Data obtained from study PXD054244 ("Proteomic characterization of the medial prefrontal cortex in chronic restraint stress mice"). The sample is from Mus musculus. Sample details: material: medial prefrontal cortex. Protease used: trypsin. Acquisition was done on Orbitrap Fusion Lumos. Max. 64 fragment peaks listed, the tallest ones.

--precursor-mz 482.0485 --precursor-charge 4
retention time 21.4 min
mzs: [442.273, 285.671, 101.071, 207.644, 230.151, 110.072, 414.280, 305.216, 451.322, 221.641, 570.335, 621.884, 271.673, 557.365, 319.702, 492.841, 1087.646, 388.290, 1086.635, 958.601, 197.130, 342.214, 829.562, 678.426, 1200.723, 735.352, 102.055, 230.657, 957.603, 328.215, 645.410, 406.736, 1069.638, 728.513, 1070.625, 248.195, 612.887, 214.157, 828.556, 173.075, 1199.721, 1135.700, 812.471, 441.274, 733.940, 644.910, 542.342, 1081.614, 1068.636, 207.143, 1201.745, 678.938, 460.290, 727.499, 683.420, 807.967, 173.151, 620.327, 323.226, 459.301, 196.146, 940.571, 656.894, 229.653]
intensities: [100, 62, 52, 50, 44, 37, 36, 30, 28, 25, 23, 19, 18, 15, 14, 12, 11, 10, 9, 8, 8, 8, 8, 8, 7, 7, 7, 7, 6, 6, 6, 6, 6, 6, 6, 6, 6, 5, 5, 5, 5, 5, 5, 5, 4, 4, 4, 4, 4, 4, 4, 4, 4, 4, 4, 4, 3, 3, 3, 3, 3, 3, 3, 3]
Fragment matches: 442.27 [b1], 285.67 [b2²⁺], 101.07 [imm. Q], 110.07 [imm. H], 414.28 [a1], 305.22 [intact tag], 451.32 [y1], 221.64 [b1²⁺], 570.34 [b2], 621.88 [y5²⁺], 557.37 [y4²⁺], 492.84 [y3²⁺], 342.21 [b3²⁺], 678.43 [y6²⁺], 102.06 [imm. E], 406.74 [b4²⁺], 733.94 [y7-NH3²⁺], 542.34 [a2], 683.42 [b3]
Suggested sequence: [TMTpro]-HQLEETK[TMTpro]K[TMTpro]
Estimated probability: 99%
Elemental formula: C67[13C]21H148N16[15N]6O24; Precursor mass error: +4.4 ppm; Cleavages seen: 6 of 7; From protein: Oxysterol-binding protein 1 (Osbp, Q3B7Z2); Protein positions: 394-401